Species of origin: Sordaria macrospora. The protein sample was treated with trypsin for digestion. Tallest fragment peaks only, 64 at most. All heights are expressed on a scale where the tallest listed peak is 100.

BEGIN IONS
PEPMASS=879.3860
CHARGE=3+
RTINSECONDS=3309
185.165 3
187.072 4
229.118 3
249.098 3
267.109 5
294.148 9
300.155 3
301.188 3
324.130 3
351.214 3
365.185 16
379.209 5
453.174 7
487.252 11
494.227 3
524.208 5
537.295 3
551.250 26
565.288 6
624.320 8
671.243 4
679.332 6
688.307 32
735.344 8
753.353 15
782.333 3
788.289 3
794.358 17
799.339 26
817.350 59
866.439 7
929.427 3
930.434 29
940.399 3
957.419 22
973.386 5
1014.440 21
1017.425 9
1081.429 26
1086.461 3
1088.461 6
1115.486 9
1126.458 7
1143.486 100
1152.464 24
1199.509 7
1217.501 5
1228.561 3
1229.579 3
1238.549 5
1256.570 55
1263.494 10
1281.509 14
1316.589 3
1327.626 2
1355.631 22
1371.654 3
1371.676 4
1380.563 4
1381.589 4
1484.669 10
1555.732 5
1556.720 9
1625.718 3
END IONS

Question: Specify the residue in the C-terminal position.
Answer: The residue is lysine (K).

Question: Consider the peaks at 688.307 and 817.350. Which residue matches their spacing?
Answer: With a residue mass of 129.043, glutamate (E) matches the gap of 129.043.

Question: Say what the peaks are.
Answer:
- 187.072: GE internal
- 229.118: VE internal
- 249.098: EH-H2O internal
- 267.109: EH internal
- 294.148: y2
- 300.155: GEL internal
- 301.188: y3-CH4SO
- 324.130: EHG internal
- 351.214: a4
- 365.185: y3
- 379.209: b4
- 453.174: EHGE internal
- 487.252: y5-CH4SO
- 494.227: y4
- 537.295: a5
- 551.250: y5
- 565.288: b5
- 679.332: b6
- 688.307: y6
- 753.353: y7-CH4SO
- 794.358: b7
- 799.339: y7-H2O
- 817.350: y7
- 866.439: y8-CH4SO
- 929.427: a8
- 930.434: y8
- 940.399: b8-NH3
- 957.419: b8
- 1014.440: b9
- 1017.425: y9-CH4SO
- 1081.429: y9
- 1088.461: y10-CH4SO
- 1115.486: a10
- 1126.458: b10-NH3
- 1143.486: b10
- 1152.464: y10
- 1238.549: b11-H2O
- 1256.570: b11
- 1263.494: y11-H2O
- 1281.509: y11
- 1355.631: b12
- 1484.669: b13

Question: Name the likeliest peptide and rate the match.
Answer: AVAHWNDYGELVEAC[Trioxidation]IEHGEAM[Oxidation]K (0.90)